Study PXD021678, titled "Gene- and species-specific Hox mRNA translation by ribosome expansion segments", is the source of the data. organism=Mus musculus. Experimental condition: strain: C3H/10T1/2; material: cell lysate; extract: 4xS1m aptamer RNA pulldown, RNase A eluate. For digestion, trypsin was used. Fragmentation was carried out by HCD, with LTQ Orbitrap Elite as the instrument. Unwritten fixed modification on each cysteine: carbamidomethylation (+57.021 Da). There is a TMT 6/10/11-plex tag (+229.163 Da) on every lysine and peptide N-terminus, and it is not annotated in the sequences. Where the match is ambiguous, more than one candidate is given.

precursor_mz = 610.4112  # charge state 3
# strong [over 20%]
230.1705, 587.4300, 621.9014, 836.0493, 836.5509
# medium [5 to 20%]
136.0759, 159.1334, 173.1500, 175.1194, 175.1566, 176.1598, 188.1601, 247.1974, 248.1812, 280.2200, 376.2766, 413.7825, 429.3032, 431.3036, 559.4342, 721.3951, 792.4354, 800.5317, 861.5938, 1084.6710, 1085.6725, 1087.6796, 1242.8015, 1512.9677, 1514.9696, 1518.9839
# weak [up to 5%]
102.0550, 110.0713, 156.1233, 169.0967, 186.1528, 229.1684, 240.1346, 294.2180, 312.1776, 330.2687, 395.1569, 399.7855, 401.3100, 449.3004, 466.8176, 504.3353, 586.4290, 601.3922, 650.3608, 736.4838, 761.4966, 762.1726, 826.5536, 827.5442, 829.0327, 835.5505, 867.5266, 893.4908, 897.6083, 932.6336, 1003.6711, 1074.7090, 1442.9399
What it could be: {"KPAAAAGAKK": "high"}
Modifications: only the fixed ones | Molecular formula: C72[13C]16H153N17[15N]4O19 | Monoisotopic mass: 1828.2070 Da | Precursor mass error: +2.6 ppm | Neutral mass: 1828.212 Da
Ions assigned: whole tag (230.1705); internal-PAA (240.1346); b1++ (294.2180); y1+ (376.2766); b4++ (413.7825); y4++ (431.3036); b5++ (449.3004); y5++ (466.8176); a1+ (559.4342); b1+ (587.4300); y9++ (621.9014); b4+ (826.5536); y4+ (861.5938); y5+ (932.6336); y6+ (1003.6711); y7+ (1074.7090); y9+ (1242.8015)